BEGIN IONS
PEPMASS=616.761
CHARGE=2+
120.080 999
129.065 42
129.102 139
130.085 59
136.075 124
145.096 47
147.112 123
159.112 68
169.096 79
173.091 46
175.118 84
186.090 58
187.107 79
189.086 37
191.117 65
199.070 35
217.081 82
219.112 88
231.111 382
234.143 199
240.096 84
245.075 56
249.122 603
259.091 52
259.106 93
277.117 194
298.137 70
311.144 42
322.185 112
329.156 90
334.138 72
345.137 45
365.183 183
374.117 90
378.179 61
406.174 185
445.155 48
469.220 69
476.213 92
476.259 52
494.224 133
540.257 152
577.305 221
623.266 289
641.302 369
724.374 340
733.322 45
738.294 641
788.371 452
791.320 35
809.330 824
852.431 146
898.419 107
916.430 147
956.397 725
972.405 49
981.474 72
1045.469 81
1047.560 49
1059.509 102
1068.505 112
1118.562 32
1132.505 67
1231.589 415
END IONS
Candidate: EFFADEEMSK (0.99)
Mods: none; Chemical formula: C54H77N11O20S; Monoisotopic mass: 1231.5067 Da; Backbone bonds with an ion: 8 of 9; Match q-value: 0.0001; Observed mass: 1231.507 Da
Ions assigned:
mz,ion
120.080,F immonium
129.102,y1-H2O
130.085,y1-NH3
147.112,y1
191.117,internal-FA-CO
217.081,internal-DE-CO
219.112,internal-FA
234.143,y2
245.075,internal-DE
249.122,a2
259.091,internal-EE
259.106,b2-H2O
277.117,b2
334.138,internal-FAD
365.183,y3
374.117,internal-DEE
406.174,b3-H2O
445.155,internal-ADEE
476.213,y4-H2O
494.224,y4
623.266,y5
738.294,y6
791.320,y7-H2O
809.330,y7
956.397,y8

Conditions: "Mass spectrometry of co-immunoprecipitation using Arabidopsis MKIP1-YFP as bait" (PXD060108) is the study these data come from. organism=Arabidopsis thaliana. Experimental condition: strain: Col-0; extract: anti-YFP co-immunoprecipitate. Digestion protease: trypsin. Spectrometer: Q Exactive. Peaks come from MaxQuant's processed lists, in which most multiply charged fragments are given as 1+.